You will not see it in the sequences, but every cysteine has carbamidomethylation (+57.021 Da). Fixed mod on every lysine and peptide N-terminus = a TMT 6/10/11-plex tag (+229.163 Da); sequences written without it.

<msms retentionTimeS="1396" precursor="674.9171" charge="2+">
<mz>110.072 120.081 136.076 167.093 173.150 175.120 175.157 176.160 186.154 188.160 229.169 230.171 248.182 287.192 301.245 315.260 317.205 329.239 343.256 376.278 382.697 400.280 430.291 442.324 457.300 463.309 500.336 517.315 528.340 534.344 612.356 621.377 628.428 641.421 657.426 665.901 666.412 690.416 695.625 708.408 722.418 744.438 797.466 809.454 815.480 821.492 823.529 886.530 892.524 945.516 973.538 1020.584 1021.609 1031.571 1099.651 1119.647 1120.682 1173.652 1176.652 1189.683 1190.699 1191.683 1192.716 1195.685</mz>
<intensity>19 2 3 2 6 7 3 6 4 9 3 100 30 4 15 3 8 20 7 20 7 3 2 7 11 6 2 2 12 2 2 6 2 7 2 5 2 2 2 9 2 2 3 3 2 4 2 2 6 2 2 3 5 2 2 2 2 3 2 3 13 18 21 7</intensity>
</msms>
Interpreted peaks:
y1: 376.278
y2: 463.309
y3: 534.344
y4: 621.377
y5: 708.408
y6: 821.492
y7: 892.524
y8: 1020.584
b1: 329.239
b2: 457.300
b3: 528.340
b4: 641.421
b6: 815.480
b7: 886.530
b8: 973.538
y3-17: 517.315
b6-18: 797.466
a1: 301.245
a3: 500.336
parent-18(2+): 665.901
parent-17(2+): 666.412
intact tag: 230.171
Candidate peptides:
  VQALSSASK [near certain, 99%]
PTMs: only the fixed ones
Elemental formula: C53[13C]8H107N13[15N]2O18
Calculated mass: 1347.8128 Da
Precursor error: +5.1 ppm
Share of listed intensity explained: 51%
Cleavages seen: 8 of 8
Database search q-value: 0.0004
Species: Homo sapiens
Neutral mass: 1347.820 Da
Order taken from the database: none

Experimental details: Sample origin: Homo sapiens. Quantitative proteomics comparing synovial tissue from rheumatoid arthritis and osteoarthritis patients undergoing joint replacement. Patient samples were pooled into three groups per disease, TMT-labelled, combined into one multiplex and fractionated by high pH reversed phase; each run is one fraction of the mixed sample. Sample conditions: run type: fraction series; material: synovial tissue; mixed groups: rheumatoid arthritis pools and osteoarthritis pools; extract: high pH reversed-phase peptide fraction. Digest: trypsin. Run on Q Exactive, fragmented with HCD.